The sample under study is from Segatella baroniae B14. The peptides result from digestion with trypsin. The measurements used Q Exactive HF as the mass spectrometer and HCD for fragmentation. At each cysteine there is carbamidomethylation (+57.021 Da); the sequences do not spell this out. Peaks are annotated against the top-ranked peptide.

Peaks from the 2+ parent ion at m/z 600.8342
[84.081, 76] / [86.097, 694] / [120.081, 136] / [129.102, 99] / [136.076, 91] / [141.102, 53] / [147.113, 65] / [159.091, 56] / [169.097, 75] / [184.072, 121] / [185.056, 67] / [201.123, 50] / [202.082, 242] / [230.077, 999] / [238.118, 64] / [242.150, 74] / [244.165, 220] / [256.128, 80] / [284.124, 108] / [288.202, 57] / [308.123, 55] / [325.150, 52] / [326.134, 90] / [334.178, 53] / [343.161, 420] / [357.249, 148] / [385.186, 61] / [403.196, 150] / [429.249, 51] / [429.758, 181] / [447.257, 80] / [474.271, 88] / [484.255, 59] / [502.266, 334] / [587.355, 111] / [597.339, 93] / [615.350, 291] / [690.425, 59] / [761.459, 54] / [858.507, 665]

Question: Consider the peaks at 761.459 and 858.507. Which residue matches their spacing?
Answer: Subtraction gives 97.048, which matches the residue mass of proline (P) (97.053).

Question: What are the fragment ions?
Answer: y1 +K (147.113), y2 +P (244.165), y3 +L (357.249), y7 (761.459), y8 +P (858.507), y8^2+ (429.758), b2 +ND (230.077), b3 +I (343.161), y1-18 (129.102), b3-18 (325.150), b3-17 (326.134), a2 (202.082), int. PA-28 (141.102), int. PA (169.097), int. PAS-18 (238.118), int. PAS (256.128), int. SFV (334.178), int. PASF (403.196), int. SFVL (447.257), int. PASFV (502.266), int. PASFVL (615.350), K-17 immonium (84.081), L/I immonium (86.097), F immonium (120.081)

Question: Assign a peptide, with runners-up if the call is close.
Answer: NDIPASFVLPK - 99%